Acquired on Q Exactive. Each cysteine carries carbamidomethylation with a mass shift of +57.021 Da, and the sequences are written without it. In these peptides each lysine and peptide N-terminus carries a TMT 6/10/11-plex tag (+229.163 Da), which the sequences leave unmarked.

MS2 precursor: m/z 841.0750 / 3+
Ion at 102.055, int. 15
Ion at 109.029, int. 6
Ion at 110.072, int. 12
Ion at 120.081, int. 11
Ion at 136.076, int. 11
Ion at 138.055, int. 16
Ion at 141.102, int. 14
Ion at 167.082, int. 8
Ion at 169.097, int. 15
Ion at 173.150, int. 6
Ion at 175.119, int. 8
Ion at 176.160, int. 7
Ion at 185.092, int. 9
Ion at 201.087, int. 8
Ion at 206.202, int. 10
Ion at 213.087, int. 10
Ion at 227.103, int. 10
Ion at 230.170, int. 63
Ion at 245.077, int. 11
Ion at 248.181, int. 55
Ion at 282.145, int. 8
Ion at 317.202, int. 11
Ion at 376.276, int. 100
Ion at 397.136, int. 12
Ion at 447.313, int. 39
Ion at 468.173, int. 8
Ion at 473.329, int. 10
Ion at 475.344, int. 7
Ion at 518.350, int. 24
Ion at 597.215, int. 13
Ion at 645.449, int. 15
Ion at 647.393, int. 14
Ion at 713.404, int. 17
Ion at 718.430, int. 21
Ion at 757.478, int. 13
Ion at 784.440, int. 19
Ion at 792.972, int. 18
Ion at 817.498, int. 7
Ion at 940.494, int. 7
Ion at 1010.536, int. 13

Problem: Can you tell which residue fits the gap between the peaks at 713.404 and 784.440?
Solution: Between the peaks lies a gap of 71.036, matching alanine (A), for which the residue mass is 71.037.

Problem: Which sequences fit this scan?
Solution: SPLGEAPEPDS[Phospho]DAEVAEAAK
Confidence in the match: 99%

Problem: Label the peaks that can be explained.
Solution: {"imm. E": 102.055, "cleaved tag": 230.170, "b1": 317.202, "y1": 376.276, "y2": 447.313, "y3": 518.350, "y4": 647.393, "b5": 713.404, "y5": 718.430, "b6": 784.440, "y6": 817.498, "b8": 1010.536}